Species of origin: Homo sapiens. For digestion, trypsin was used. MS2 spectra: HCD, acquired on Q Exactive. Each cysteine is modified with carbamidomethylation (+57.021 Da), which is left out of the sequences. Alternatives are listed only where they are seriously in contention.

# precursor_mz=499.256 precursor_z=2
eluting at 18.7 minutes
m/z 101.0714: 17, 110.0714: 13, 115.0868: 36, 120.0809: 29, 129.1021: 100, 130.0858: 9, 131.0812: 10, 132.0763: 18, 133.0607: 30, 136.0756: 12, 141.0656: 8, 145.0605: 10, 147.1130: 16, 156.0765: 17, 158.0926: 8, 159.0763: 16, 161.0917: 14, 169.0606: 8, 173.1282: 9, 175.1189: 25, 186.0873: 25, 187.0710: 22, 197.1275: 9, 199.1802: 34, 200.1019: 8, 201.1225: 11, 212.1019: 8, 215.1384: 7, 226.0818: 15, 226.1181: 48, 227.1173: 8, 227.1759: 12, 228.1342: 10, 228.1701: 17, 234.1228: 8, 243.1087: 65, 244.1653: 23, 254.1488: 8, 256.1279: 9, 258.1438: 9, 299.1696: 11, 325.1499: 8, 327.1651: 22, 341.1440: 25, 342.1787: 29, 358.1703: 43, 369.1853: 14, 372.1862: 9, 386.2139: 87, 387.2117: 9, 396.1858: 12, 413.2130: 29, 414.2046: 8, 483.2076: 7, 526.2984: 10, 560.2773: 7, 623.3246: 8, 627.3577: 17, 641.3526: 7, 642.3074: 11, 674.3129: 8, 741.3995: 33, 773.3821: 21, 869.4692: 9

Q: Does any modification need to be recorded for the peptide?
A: No modification to report.

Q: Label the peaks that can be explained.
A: y1 +N = 133.0607 | y3 +PQ = 358.1703 | b2 +NQ = 243.1087 | b3 +V = 342.1787 | b4 +A = 413.2130 | b5 +L = 526.2984 | y3-NH3 = 341.1440 | b2-NH3 = 226.0818 | b3-NH3 = 325.1499 | b4-NH3 = 396.1858 | QVA internal = 299.1696 | Imm-Q = 101.0714

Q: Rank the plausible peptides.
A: NQVALNPQN (99%)

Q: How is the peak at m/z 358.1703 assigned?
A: The m/z 358.1703 peak is y3, meaning the last 3 residues (PQN), charge 1+.